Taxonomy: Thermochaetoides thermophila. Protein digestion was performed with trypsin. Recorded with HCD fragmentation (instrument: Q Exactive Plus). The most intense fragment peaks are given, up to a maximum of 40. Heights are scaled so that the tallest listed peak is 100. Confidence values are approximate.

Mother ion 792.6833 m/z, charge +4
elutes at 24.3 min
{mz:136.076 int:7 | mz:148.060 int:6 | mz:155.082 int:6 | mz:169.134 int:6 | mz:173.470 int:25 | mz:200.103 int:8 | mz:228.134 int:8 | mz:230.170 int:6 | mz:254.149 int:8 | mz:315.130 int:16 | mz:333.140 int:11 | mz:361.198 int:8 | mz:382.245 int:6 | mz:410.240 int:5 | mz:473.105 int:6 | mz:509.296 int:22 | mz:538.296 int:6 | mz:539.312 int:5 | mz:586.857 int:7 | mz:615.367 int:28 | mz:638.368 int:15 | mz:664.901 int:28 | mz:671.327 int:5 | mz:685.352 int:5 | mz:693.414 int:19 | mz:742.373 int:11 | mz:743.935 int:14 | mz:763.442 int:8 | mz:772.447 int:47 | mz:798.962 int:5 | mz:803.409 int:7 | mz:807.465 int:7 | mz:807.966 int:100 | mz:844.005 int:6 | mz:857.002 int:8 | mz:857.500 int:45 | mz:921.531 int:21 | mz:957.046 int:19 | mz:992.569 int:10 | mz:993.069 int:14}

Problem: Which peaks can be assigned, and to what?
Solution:
148.060 → y(1) +E
333.140 → y(3) +QG
685.352 → y(7)
742.373 → y(8) +G
586.857 → b(7)^2
615.367 → b(8)^2 +G
664.901 → b(9)^2 +V
693.414 → b(10)^2 +G
743.935 → b(11)^2 +T
772.447 → b(12)^2 +G
807.966 → b(13)^2 +A
857.500 → b(14)^2 +V
921.531 → b(15)^2 +Q
957.046 → b(16)^2 +A
992.569 → b(17)^2 +A
315.130 → y(3)-18
763.442 → b(12)-18^2
798.962 → b(13)-18^2
155.082 → internal GP
200.103 → internal QA
228.134 → internal VQ
254.149 → internal VGP
538.296 → internal PVGVQG
230.170 → cleaved tag
993.069 → b(17)^2 13C

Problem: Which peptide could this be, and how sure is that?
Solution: {"[TMT6plex]-QK[TMT6plex]EVTGAGVGTGAVQAAQGGTVGPVGVQGE": 0.99}